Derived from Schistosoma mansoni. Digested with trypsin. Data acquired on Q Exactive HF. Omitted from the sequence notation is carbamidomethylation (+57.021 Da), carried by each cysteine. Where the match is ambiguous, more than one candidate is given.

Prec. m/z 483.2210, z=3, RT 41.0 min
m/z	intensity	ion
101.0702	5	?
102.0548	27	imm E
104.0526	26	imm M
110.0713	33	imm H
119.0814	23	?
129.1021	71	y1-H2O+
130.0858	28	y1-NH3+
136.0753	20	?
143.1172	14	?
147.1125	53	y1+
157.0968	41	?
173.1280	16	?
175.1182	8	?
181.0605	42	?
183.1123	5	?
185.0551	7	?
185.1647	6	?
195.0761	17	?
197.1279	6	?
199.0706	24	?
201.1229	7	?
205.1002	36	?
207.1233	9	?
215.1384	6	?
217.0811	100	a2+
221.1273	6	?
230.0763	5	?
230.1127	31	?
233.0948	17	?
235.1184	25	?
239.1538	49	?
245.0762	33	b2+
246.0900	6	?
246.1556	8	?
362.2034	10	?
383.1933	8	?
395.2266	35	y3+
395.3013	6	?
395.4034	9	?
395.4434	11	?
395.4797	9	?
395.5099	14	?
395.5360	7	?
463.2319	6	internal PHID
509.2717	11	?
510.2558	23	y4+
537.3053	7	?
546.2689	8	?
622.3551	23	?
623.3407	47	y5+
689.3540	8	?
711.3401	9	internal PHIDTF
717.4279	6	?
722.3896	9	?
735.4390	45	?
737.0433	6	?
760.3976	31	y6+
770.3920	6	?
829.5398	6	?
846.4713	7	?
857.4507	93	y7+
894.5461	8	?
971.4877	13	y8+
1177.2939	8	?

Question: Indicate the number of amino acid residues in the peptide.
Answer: 12 residues long.

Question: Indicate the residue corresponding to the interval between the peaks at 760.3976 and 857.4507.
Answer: Between the peaks lies a gap of 97.0531, matching proline (P), for which the residue mass is 97.0528.

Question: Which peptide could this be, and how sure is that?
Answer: {"DETMNPHIDTFK": 0.99}

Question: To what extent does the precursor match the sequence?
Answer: By calculation the m/z is 483.2223, which means an error of -2.6 ppm.

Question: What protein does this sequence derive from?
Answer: DH domain-containing protein (A0A3Q0KQR6), residues 107 to 118; the same sequence is also encoded elsewhere (other genes: 4).

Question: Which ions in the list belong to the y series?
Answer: y1, y3, y4, y5, y6, y7 and y8.